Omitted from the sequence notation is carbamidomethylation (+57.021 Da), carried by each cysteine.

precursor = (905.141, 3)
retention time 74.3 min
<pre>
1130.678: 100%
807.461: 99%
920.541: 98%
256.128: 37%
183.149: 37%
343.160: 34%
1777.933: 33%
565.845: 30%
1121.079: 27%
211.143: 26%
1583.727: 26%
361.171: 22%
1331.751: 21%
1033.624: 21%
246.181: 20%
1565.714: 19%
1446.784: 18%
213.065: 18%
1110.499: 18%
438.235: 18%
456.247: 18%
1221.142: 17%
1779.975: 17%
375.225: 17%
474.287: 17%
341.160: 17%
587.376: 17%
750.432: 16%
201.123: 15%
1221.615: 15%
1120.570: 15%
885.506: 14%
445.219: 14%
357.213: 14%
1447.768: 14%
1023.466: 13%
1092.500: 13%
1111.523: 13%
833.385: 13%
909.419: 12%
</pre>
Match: SSVSLSW[Trp->Kynurenin]GKPAYDGGSPIIGYLVEVK (highly likely, 85%)
Formula: C124H193N29O39 | Intensity explained: 78% | Protein match: Titin (Ttn, A2ASS6) | Position in protein: 21392-21417
Peak assignments: 183.15: int PI-CO; 201.12: int SL; 211.14: int PI; 246.18: y2; 256.13: b3-H2O; 343.16: b4-H2O; 357.21: y3-H2O; 361.17: b4; 375.23: y3; 456.25: b5-H2O; 474.29: y4; 565.85: y10++; 587.38: y5; 750.43: y6; 807.46: y7; 920.54: y8; 1033.62: y9; 1120.57: b22++; 1121.08: b22++ iso1; 1130.68: y10; 1331.75: y13; 1446.78: y14; 1565.71: b16-H2O; 1583.73: b16; 1777.93: y17

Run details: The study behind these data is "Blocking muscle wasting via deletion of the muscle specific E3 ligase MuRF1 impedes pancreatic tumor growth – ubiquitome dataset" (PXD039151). Organism of origin: Mus musculus. The sample: material: tibialis anterior muscle (pooled); extract: diGly (K-ε-GG) ubiquitin remnant peptide enrichment. Digest: trypsin. The mass spectrometer used was Orbitrap Fusion Lumos, with HCD as the fragmentation method.